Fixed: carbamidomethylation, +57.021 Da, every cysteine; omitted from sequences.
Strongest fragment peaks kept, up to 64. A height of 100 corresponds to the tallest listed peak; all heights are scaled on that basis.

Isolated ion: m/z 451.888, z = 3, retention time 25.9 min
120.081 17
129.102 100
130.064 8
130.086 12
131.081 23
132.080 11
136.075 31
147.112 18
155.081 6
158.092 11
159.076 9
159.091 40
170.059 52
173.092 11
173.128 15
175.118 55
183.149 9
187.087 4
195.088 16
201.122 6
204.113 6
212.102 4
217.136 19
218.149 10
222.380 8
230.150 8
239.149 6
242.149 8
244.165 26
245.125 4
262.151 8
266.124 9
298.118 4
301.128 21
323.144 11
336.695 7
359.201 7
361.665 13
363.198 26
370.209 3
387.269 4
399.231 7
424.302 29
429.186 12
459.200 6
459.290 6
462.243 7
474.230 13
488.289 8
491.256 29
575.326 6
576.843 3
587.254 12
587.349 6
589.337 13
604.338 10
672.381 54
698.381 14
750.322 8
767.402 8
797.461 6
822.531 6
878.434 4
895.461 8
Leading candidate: SAYHQYLQTSR (99%)
Calculated mass: 1352.6473 Da | Matched intensity: 29% | Cleavages seen: 8 of 10 | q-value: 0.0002 | From protein: Beta/gamma crystallin domain-containing protein 3 (Crybg3, Q80W49) | Observed mass: 1352.642 Da
Fragment annotation: a2 (131.081), imm. Y (136.075), y1-NH3 (158.092), b2 (159.076), y1 (175.118), y2-NH3 (245.125), y2 (262.151), y3 (363.198), int. YHQ (429.186), b4 (459.200), y4-NH3 (474.230), y4 (491.256), b5 (587.254), y5 (604.338), b6 (750.322), y6 (767.402), y7-NH3 (878.434), y7 (895.461)

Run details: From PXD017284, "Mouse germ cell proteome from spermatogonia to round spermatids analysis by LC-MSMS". Taxon: Mus musculus. Lysis in urea/thiourea/SDS buffer, DTT reduction, IAM alkylation, trypsin digestion; high-pH reversed-phase fractionation into five fractions; Ultimate 3000 nanoLC with Q Exactive HF data-dependent MS/MS. Sample details: material: male germ cells; fraction: fraction 4. Digested with trypsin. Run on Q Exactive HF, fragmented with HCD.